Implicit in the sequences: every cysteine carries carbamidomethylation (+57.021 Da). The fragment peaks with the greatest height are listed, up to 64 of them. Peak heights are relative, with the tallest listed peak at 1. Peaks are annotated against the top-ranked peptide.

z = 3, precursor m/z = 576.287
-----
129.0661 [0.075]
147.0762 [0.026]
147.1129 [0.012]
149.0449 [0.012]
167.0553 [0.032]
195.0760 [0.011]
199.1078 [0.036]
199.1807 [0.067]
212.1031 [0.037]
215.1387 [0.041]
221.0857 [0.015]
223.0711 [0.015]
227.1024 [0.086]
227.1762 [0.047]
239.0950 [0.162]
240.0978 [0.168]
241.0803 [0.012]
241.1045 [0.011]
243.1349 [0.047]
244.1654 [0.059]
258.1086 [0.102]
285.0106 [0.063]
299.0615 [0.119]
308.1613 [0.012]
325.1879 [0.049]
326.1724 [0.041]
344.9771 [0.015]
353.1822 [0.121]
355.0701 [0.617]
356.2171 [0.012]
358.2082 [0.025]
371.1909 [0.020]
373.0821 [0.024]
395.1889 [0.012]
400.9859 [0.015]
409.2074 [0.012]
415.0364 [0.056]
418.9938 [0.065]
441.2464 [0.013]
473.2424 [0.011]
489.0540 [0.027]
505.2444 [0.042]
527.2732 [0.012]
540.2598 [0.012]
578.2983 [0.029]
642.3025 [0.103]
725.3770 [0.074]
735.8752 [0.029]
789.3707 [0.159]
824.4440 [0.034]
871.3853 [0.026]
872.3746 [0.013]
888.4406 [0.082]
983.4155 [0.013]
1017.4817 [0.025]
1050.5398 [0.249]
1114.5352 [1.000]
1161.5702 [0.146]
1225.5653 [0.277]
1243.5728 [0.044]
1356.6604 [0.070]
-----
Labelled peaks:
  147.1129 y1 +K
  244.1654 y2 +P
  358.2082 y3 +N
  505.2444 y4 +M[+15.9949]
  642.3025 y5 +H
  789.3707 y6 +F
  395.1889 y6 2+
  888.4406 y7 +V
  1017.4817 y8 +E
  1114.5352 y9 +P
  1243.5728 y10 +E
  1356.6604 y11 +L
  258.1086 b2 +EQ
  371.1909 b3 +I
  441.2464 y4-CH4SO
  725.3770 y6-CH4SO
  824.4440 y7-CH4SO
  1050.5398 y9-CH4SO
  1225.5653 y10-H2O
  240.0978 b2-H2O
  241.0803 b2-NH3
  353.1822 b3-H2O
  199.1078 EP-CO internal
  199.1807 IL-CO internal
  212.1031 NP internal
  215.1387 LE-CO internal
  227.1024 EP internal
  227.1762 IL internal
  243.1349 LE internal
  308.1613 PEV-H2O internal
  326.1724 PEV internal
  356.2171 ILE internal
  473.2424 PEVF internal
Ranked matches:
1. EQILEPEVFHM[+15.9949]NPK, probability 0.99
PTMs: oxidation on M11
Share of listed intensity explained: 65%
Bonds covered: 12 of 13

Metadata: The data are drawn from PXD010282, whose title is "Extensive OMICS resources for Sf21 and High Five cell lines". Species in the dataset: Spodoptera frugiperda and Trichoplusia ni. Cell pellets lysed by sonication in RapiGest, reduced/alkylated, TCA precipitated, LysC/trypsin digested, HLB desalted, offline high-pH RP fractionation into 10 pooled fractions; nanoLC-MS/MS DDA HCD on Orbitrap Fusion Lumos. The sample: strain: High Five; material: cells; extract: tryptic peptides, high pH reversed-phase prefractionated; method: MaxQuant Andromeda peak list, HCD FTMS. Digestion: trypsin. Where isotope peaks gave a fragment's charge, it was converted to its singly charged m/z.